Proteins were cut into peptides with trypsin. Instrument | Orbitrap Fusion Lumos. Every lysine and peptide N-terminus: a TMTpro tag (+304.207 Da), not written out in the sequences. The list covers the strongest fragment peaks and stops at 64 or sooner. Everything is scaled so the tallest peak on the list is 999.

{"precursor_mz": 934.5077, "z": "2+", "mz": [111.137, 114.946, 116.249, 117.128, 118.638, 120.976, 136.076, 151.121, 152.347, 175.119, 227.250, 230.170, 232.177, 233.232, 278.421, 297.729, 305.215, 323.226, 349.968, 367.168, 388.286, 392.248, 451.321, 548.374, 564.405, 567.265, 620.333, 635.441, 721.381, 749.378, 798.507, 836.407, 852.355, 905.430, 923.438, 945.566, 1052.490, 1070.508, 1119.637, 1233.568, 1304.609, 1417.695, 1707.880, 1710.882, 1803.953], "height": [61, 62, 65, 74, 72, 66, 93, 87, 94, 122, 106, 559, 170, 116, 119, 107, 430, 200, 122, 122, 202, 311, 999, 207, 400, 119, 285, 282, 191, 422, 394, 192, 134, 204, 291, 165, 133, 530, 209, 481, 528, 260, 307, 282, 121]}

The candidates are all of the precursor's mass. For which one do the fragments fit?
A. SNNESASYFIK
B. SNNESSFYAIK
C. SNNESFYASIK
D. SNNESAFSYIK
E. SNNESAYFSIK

B

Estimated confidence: almost certain
Assignments: 136.076 Imm-Y; 305.215 whole tag; 392.248 b1; 451.321 y1; 564.405 y2; 620.333 b3; 635.441 y3; 721.381 a4; 749.378 b4; 798.507 y4; 836.407 b5; 905.430 b6-H2O; 923.438 b6; 945.566 y5; 1052.490 b7-H2O; 1070.508 b7; 1119.637 y7; 1233.568 b8; 1304.609 b9; 1417.695 b10